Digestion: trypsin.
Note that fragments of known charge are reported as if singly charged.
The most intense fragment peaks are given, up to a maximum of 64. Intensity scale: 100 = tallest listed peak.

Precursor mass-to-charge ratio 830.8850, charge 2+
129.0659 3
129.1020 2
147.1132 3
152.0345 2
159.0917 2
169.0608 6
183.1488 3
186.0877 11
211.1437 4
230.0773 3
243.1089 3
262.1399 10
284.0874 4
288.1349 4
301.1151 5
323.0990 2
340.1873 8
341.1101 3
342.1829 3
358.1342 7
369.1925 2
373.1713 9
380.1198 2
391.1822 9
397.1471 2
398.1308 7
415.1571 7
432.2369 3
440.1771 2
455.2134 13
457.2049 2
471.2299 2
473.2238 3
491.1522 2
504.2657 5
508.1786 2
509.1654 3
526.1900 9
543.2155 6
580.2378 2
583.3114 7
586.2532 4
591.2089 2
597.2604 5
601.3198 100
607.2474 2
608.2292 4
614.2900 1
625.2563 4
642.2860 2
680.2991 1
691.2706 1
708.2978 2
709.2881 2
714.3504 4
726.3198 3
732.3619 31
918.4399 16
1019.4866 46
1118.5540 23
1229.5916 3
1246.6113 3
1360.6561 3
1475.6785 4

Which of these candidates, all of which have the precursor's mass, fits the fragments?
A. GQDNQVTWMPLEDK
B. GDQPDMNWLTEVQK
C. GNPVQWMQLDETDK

Selected: A, GQDNQVTWMPLEDK.

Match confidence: secure, 99%
Interpreted peaks:
y1-H2O+: 129.1020
y1+: 147.1132
imm. W: 159.0917
b2-NH3+: 169.0608
int(PL-CO): 183.1488
b2+: 186.0877
int(PL): 211.1437
int(DN): 230.0773
int(NQ): 243.1089
y2+: 262.1399
b3-NH3+: 284.0874
int(TW): 288.1349
b3+: 301.1151
int(PLE): 340.1873
int(MPL): 342.1829
int(QDN): 358.1342
y3-H2O+: 373.1713
y3+: 391.1822
b4-H2O+: 397.1471
b4-NH3+: 398.1308
b4+: 415.1571
int(PLED): 455.2134
int(DNQV): 457.2049
int(MPLE): 471.2299
y4+: 504.2657
b5-NH3+: 526.1900
b5+: 543.2155
y5-H2O+: 583.3114
y5+: 601.3198
a6+: 614.2900
b6-NH3+: 625.2563
b6+: 642.2860
y6-H2O+: 714.3504
y6+: 732.3619
y7+: 918.4399
y8+: 1019.4866
y9+: 1118.5540
y10-NH3+: 1229.5916
y10+: 1246.6113
y11+: 1360.6561
y12+: 1475.6785